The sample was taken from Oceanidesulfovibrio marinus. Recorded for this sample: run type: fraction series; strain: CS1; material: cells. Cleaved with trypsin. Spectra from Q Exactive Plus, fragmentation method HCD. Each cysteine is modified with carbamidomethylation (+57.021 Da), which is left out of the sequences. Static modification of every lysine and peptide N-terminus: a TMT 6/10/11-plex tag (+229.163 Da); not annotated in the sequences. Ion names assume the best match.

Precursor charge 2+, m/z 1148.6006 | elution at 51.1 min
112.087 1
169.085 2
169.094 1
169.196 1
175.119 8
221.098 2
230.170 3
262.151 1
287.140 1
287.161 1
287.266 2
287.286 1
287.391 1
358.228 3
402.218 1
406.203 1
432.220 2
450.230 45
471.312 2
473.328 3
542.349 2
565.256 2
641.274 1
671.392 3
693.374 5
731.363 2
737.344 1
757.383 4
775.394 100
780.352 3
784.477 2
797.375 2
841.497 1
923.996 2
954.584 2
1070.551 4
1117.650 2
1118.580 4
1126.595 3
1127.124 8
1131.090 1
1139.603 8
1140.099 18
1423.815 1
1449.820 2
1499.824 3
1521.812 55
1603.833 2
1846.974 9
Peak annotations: -
Interpretation: none found
Precursor neutral mass: 2295.187 Da